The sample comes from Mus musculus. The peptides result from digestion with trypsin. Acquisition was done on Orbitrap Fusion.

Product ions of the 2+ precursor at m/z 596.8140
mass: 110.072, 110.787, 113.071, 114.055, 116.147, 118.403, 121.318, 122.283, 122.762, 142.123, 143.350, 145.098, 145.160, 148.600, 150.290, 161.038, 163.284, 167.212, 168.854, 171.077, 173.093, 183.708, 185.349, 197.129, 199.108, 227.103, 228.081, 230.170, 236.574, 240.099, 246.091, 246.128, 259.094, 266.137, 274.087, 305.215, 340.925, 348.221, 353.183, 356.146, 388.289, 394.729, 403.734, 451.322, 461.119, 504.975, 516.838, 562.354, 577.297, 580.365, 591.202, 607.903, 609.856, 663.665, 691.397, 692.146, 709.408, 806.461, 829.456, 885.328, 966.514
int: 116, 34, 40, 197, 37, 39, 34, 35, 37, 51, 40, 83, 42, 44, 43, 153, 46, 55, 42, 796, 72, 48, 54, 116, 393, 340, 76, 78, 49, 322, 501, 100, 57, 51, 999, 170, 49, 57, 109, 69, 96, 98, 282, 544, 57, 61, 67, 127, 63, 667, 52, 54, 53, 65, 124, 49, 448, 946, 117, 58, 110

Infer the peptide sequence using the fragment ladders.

Precursor neutral mass is 1191.613 Da (m/z 596.8140, charge state 2+).

Stepping through the y ions from the C-terminus, beginning from water plus a proton (19.018):
y1 451.322: +432.304 = K(+304.21)
y2 580.365: +129.043 = E
y3 709.408: +129.043 = E
y4 806.461: +97.053 = P
Beyond the last y ion, up to the whole peptide (MH+): 386.16 = an unread stretch

b ladder as read from the N-terminus, with a proton (1.007) as the base:
b1 114.055: +113.048 = A with the terminal +42.01
b2 171.077: +57.022 = G
b3 274.087: +103.010 = C

The complement of y 806.461 lies 113.08 from b 274.087: L/I

With a calculated mass of 1191.613 Da, (+42.01)-AGCIPEEK(+304.21) is the matched peptide. These steps cannot tell L from I.

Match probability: 99%
Fragment annotation:
mz,ion
114.055,b1
161.038,int(GC)
171.077,b2
199.108,int(PE-CO)
227.103,int(PE)
246.091,a3
259.094,int(EE)
274.087,b3
305.215,cleaved tag
356.146,int(PEE)
394.729,y4-H2O++
403.734,y4++
451.322,y1
562.354,y2-H2O
580.365,y2
691.397,y3-H2O
709.408,y3
806.461,y4